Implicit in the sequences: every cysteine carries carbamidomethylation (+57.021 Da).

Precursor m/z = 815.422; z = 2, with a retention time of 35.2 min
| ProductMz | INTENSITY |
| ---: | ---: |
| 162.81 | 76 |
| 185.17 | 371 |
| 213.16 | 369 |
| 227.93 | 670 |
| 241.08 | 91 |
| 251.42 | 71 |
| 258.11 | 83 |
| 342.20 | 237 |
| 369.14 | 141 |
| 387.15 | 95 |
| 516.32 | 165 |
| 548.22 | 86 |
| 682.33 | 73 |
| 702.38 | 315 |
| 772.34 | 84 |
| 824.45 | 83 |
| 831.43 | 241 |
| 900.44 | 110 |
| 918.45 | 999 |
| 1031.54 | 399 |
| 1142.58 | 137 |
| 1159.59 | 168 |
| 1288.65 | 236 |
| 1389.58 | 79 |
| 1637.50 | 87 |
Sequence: VLEEQISEGEQQLK
Match probability: 99%
Calculated mass: 1628.8257 Da; Cleavages seen: 8 of 13; From protein: Sorting nexin-4 (Snx4, G5AQ78); Position in protein: 377-390; Precursor neutral mass: 1628.829 Da; Stretches of unproven order: V1-L2, G9-E10, Q11-K14
Annotated peaks:
| m/z | ion |
|---|---|
| 516.32 | y4 |
| 702.38 | y6 +GE |
| 831.43 | y7 +E |
| 918.45 | y8 +S |
| 1031.54 | y9 +I |
| 1159.59 | y10 +Q |
| 1288.65 | y11 +E |
| 213.16 | b2 +VL |
| 342.20 | b3 +E |
| 900.44 | y8-18 |
| 1142.58 | y10-17 |
| 185.17 | a2 |
| 258.11 | EQ internal |
| 369.14 | EEQ-18 internal |
| 387.15 | EEQ internal |

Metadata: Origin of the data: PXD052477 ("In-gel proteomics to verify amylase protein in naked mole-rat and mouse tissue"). Species in the dataset: Mus musculus and Heterocephalus glaber. The sample: extract: in-gel tryptic digest. Digestion enzyme: trypsin. Which instrument and fragmentation? Orbitrap Exploris 480 and HCD.